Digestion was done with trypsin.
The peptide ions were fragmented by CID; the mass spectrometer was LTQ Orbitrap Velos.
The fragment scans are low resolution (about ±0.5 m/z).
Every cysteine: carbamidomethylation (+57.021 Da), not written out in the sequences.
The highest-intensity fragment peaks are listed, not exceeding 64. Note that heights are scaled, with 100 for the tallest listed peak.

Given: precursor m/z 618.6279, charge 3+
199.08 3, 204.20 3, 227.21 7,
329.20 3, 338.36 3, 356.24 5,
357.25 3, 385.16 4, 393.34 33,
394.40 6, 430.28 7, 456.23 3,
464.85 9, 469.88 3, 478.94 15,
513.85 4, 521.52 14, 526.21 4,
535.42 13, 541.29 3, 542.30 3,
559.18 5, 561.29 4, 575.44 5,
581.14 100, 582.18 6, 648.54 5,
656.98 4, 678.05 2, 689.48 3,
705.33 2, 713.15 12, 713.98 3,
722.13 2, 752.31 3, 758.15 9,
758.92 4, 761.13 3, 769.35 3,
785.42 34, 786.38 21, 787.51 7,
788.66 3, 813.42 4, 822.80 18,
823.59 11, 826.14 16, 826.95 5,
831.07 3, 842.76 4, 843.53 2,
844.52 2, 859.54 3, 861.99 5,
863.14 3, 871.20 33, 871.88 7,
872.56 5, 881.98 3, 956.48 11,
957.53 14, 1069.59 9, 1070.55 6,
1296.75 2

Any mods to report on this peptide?
No modifications to list.

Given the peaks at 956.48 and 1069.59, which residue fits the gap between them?
The gap comes to 113.11. The residue that fits is leucine or isoleucine (L/I), residue mass 113.08.

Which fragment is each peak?
204.20 = y2 +KG | 430.28 = y4 +PE | 559.18 = y5 +E | 785.42 = y7 +PE | 393.34 = y7^2 | 678.05 = y12^2 | 758.15 = y13^2 +C | 822.80 = y14^2 +E | 871.20 = y15^2 +P | 581.14 = y15^3 | 956.48 = b8 | 478.94 = b8^2 | 1069.59 = b9 +I | 535.42 = b9^2 | 648.54 = b11^2 +PE | 713.15 = b12^2 +E | 826.14 = b14^2 +PE | 541.29 = y5-H2O | 786.38 = y7 isotope | 1070.55 = b9 isotope

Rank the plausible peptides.
IPECNREGIPEEPEKG, 99%

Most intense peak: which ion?
m/z: 581.14 | Ion: y15^3 | Description: the last 15 residues (PECNREGIPEEPEKG), charge 3+

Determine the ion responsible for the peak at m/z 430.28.
Ion: y4. m/z: 430.28. Corresponds to the last 4 residues (PEKG), charge 1+.

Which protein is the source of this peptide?
Testis expressed 54 (TEX54, A0A8W4FMD0), residues 109 to 124.

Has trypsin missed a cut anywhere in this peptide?
2, located after R6 and K15.